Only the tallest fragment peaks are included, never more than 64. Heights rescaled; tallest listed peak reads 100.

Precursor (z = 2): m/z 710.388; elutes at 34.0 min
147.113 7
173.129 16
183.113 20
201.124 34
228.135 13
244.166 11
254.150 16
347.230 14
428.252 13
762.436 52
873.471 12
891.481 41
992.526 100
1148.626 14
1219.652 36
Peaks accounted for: 147.113 y1 +K, 347.230 y3 +TV, 762.436 y8, 891.481 y9 +E, 992.526 y10 +T, 1148.626 y11 +K[Formyl], 1219.652 y12 +A, 201.124 b2 +VT, 428.252 b4 +AK[Formyl], 873.471 y9-H2O, 183.113 b2-H2O, 254.150 b3-H2O, 173.129 a2, 244.166 a3, 228.135 internal AK[Formyl]
Possible peptides:
1. VTAK[Formyl]TEGGTTVTVK [strong]
Chemical formula: C60H106N16O23
Share of listed intensity explained: 100%
Protein match: Myosin-1 (Myh1, Q5SX40)

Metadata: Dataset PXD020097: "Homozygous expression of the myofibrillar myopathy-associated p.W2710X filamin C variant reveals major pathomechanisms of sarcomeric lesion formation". This sample is of Mus musculus origin. Experimental condition: material: soleus muscle fiber sarcoplasm, laser-microdissected; extract: tryptic digest. The digesting enzyme was trypsin. Instrument: Q Exactive.